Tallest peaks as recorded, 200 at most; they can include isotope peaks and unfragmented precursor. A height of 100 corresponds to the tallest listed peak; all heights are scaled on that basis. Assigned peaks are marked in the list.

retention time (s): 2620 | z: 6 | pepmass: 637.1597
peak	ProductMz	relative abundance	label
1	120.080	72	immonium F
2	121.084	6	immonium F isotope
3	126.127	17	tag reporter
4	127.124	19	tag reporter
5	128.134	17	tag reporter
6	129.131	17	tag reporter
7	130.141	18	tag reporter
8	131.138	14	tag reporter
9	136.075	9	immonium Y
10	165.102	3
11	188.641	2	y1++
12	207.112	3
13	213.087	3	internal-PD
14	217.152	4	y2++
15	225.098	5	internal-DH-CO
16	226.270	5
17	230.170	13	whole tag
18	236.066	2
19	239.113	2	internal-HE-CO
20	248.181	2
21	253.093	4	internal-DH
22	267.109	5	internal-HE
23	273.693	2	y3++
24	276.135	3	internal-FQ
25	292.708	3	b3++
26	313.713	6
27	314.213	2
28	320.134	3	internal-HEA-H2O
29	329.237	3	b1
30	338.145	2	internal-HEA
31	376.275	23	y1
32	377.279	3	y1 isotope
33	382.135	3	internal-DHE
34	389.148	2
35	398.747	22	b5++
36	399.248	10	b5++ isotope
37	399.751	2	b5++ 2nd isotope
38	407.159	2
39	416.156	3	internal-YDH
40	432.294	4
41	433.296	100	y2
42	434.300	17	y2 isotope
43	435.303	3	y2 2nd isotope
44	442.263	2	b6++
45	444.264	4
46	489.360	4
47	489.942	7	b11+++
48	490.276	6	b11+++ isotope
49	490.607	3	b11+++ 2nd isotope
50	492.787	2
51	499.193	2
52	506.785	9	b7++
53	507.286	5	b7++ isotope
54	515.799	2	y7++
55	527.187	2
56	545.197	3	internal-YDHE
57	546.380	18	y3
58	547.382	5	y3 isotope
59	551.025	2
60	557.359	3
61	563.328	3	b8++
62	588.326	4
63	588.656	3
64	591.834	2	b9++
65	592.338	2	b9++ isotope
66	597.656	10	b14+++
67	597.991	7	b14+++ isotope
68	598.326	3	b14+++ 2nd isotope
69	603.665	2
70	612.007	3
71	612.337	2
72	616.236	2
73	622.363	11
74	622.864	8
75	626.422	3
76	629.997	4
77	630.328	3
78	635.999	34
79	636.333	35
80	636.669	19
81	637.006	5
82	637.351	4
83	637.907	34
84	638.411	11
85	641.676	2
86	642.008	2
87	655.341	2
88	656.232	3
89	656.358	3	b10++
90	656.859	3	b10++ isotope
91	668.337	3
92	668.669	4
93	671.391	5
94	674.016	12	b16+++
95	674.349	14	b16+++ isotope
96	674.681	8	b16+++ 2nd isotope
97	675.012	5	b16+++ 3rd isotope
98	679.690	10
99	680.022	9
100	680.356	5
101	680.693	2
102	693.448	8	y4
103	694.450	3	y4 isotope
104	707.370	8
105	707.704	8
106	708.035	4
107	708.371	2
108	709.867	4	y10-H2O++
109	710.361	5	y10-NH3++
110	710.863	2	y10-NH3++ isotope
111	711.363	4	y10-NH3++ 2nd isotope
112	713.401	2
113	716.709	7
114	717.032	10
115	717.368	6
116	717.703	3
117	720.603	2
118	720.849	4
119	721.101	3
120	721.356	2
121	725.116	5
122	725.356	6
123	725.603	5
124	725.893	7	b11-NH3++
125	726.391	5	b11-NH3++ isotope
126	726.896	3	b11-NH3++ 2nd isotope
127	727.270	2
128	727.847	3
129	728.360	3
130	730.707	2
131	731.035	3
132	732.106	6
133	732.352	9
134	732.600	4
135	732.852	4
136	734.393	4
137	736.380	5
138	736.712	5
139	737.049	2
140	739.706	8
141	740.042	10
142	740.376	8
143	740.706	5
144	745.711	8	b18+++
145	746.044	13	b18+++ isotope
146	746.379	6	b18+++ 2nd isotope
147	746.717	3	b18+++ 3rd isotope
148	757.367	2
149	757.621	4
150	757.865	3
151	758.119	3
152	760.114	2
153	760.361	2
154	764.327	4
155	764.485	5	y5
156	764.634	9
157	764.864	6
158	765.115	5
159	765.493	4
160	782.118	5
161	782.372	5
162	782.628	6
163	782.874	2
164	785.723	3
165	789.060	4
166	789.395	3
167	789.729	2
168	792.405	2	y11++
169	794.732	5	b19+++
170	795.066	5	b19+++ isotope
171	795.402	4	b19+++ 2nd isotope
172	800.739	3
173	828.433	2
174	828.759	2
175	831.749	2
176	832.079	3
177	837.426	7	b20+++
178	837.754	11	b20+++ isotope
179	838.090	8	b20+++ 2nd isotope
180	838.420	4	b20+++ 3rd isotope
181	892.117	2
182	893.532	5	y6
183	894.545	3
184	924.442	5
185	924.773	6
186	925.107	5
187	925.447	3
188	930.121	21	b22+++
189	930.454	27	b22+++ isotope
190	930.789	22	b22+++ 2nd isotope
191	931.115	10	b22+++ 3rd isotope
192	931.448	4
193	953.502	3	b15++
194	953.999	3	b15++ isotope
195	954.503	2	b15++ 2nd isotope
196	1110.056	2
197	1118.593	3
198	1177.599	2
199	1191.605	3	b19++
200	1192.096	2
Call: [+229.1629]-VVRPDSELGERPPEDNQSFQYDHEAFLGK[+229.1629]
Certainty: high, 99%
Molecular formula: C163[13C]8H259N43[15N]2O54; Calculated monoisotopic mass: 3816.9113 Da; Cleavages seen: 22 of 28; From protein: Reticulocalbin-1 (RCN1, Q15293); Position in protein: 38-66; Measured neutral mass: 3816.915 Da

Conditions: The sample was prepared from Homo sapiens. Recorded for this sample: strain: SaOS-2; material: osteosarcoma cells; tmt mix: MST4 overexpression and empty vector control, three replicates each. The protease used was trypsin. Instrument: Orbitrap Fusion (fragmentation by HCD).